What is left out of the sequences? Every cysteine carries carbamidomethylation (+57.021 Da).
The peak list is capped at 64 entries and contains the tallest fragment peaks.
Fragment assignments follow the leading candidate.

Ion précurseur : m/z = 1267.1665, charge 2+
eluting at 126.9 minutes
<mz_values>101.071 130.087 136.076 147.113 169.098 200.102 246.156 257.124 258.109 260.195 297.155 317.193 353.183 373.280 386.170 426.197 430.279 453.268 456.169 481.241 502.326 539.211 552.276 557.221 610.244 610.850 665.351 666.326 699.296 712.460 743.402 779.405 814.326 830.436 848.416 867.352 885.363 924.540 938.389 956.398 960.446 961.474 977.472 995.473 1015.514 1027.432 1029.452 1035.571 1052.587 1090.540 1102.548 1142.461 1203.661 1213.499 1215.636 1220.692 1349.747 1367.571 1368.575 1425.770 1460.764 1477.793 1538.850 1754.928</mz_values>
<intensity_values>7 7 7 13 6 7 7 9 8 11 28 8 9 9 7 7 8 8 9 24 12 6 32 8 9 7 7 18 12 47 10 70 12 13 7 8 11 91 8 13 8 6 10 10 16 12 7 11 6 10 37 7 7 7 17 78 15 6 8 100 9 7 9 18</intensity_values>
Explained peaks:
1425.770	y14
779.405	b8
1102.548	y11
552.276	b6
481.241	b5
1754.928	y17
666.326	b7
1215.636	y12
1015.514	y10
830.436	y8
995.473	b10
743.402	y7
1090.540	b11-H2O
977.472	b10-H2O
353.183	b4
257.124	int. GAQ
1538.850	y15
317.193	y3
430.279	y4
200.102	int. AQ
246.156	y2
101.071	imm. Q
Potential peptides:
1) (pyro)-QLGAQANIDTLPIISGQSPTDIAAR (0.99)
PTMs: cyclisation to pyroglutamate on the N-terminus | Calculated monoisotopic mass: 2532.3184 Da | Precursor error: +0.0 ppm | Bond coverage: 15 of 24 | Stretches of unproven order: Q1-A4, D9-T10, P12-I13, G16-Q17, P19-D21, A24-R25

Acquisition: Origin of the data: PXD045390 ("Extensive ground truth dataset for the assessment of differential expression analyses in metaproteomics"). Proteins were cut into peptides with trypsin. Instrument used: Orbitrap Exploris 480. Fragmentation used: HCD.